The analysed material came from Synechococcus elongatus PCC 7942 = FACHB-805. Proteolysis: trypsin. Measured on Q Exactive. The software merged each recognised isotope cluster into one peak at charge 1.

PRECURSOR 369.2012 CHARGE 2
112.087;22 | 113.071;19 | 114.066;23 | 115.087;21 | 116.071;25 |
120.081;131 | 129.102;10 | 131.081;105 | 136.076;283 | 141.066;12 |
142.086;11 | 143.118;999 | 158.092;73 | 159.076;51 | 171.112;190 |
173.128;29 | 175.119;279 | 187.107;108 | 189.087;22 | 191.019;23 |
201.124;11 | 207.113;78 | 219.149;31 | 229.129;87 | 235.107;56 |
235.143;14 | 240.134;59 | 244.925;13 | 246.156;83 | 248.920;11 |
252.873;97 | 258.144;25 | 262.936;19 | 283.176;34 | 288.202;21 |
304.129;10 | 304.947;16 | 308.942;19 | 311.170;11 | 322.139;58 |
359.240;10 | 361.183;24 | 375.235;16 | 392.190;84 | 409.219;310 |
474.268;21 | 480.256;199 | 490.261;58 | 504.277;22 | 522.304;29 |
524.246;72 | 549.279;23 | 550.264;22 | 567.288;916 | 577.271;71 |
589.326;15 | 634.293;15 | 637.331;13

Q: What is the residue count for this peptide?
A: The peptide is 7 residues long.

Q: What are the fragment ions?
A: imm. R-NH3 (112.087), internal-SA-CO (131.081), imm. Y (136.076), internal-SA-H2O (141.066), a2 (143.118), y1-NH3 (158.092), internal-SA (159.076), b2 (171.112), internal-LS-CO (173.128), y1 (175.119), internal-LS (201.124), internal-AY-CO (207.113), y2-NH3 (229.129), internal-AY (235.107), b3-H2O (240.134), y2 (246.156), b3 (258.144), internal-SAY-H2O (304.129), b4-H2O (311.170), internal-SAY (322.139), y3-NH3 (392.190), y3 (409.219), y4 (480.256), y5-H2O (549.279), y5-NH3 (550.264), y5 (567.288)

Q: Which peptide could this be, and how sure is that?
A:
* GLSAYAR (prob. 0.99)

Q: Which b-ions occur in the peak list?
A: b2 and b3.

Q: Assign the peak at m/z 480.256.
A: At m/z 480.256 the ion is y4, which denotes the last 4 residues (AYAR), charge 1+.

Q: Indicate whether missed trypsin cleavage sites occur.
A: None present.

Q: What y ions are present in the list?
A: y1, y2, y3, y4 and y5.